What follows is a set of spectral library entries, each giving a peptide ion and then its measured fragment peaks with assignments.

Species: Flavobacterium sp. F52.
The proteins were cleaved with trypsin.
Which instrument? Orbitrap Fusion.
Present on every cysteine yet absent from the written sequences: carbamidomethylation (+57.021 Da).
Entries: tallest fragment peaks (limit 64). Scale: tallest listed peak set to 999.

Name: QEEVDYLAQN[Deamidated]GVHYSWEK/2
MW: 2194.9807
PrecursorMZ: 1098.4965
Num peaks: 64
323.131 27
344.143 34 internal EVD
352.109 35
370.125 71 b3-NH3
379.164 16
469.186 16 b4-NH3
486.219 29 b4
488.252 24
506.263 16
522.229 16
549.262 23 y4
583.099 15
583.240 16 b5-H2O
593.271 21
601.250 101 b5
615.274 17
666.258 15
696.323 15
701.272 19
712.319 51 y5
713.337 36
715.330 24
716.845 17 y12^2
722.337 18
748.282 52
769.371 36
785.361 33
798.379 20 y13^2
821.393 16
849.392 56 y6
854.410 18
855.898 72 y14^2
877.393 62 b7
878.393 63 b7 iso1
884.421 18
887.383 20
905.921 23
909.495 25
932.427 16
944.425 16
948.424 74 b8
951.476 31
954.739 22
961.423 27 y16-NH3^2
965.462 29
969.951 27 y16^2
970.443 39
974.407 18
977.432 29
998.538 30
1005.479 149 y8
1025.442 27 b17^2
1034.975 31
1074.499 16
1080.479 24
1081.485 26
1089.489 268 parent-H2O^2
1089.988 999 parent-NH3^2
1101.065 64
1105.451 32
1120.505 124 y9
1122.504 45
1248.564 17 y10
1319.595 36 y11
Reliability: confident

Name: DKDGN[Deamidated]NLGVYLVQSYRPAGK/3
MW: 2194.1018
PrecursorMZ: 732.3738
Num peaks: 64
226.118 79 b2-H2O
244.130 78 b2
341.144 67 b3-H2O
359.156 128 b3
372.223 132 y4
416.181 73 b4
453.740 112 y8^2
457.713 114 b9^2
503.274 192 y9^2
525.249 108
528.331 91 y5
531.205 140 b5
539.248 228 b10^2
559.820 194 y10^2
595.785 264 b11^2
631.317 80
641.350 108 y11^2
641.854 128 y11^2 iso1
645.252 91 b6
652.337 74
691.380 353 y6
694.032 204 y19^3
697.693 81
698.041 77
698.359 70
712.354 79
719.895 174
721.030 85
726.368 270 parent-H2O^3
726.700 534 parent-NH3^3
727.668 89
734.865 71
761.360 108
772.367 69
776.441 78
777.417 89
778.416 713 y7
778.457 69
815.354 248 b8
832.964 226 y15^2
867.459 77
889.448 67 y8-NH3
890.464 156 y16^2
890.977 73
894.434 122
897.399 83 b9-NH3
906.473 999 y8
912.446 180 b16^2
914.421 649 b9
918.979 262 y17^2
919.484 405 y17^2 iso1
951.953 69 b17-H2O^2
968.988 72
976.491 517 y18^2
976.999 746 y18^2 iso1
980.362 75
996.998 81
1005.547 430 y9
1034.483 75
1034.512 95
1044.043 73
1077.479 291 b10
1118.624 197 y10
1190.568 168 b11
Reliability: confident